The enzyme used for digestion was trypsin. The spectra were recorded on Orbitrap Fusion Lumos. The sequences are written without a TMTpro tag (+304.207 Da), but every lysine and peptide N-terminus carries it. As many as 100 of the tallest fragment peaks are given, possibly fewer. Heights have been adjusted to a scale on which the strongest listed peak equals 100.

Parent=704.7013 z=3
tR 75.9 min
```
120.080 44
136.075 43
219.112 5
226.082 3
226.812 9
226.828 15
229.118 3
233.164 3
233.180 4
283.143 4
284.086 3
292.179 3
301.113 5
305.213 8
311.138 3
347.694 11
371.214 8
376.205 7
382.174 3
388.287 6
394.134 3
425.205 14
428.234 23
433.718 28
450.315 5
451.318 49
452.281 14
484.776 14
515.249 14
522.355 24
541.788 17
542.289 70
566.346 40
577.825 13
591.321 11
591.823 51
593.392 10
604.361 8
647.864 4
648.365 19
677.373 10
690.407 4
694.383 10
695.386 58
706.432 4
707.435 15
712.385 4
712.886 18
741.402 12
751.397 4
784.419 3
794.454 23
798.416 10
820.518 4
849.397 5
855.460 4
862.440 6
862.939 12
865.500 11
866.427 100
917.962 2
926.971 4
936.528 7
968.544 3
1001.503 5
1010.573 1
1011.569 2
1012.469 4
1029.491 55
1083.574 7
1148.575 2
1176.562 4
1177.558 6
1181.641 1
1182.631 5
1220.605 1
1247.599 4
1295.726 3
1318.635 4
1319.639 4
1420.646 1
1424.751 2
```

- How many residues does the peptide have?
  13 residues.

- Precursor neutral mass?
  The m/z less the proton mass (1.00728), all multiplied by 3, is 2111.082 Da.

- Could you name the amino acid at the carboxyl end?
  Lysine, K.

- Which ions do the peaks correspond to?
  120.080 immonium F, 136.075 immonium Y, 219.112 FA internal, 229.118 VE internal, 283.143 YF-CO internal, 301.113 QGD internal, 305.213 whole tag, 311.138 YF internal, 382.174 YFA internal, 451.318 y1+, 452.281 b1+, 566.346 y2+, 677.373 y3-H2O+, 694.383 b3+, 695.386 y3+, 751.397 b4+, 794.454 y4+, 849.397 b5-NH3+, 865.500 y5+, 866.427 b5+, 936.528 y6+, 1001.503 a6+, 1012.469 b6-NH3+, 1029.491 b6+, 1176.562 b7+, 1177.558 b7+ isotope, 1247.599 b8+, 1318.635 b9+, 1319.639 b9+ isotope

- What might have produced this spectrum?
  #1 FNQGDYFAAVEDK - 99%
Likely co-fragmented peptide: LGEHNIDVLEGNEQFINAAK, charge 4, m/z 705.63; its peaks: 522.355 y2+, 593.392 y3+, 604.361 b3+, 707.435 y4+, 820.518 y5+, 855.460 b5+, 968.544 b6+, 1083.574 b7+, 1295.726 b9+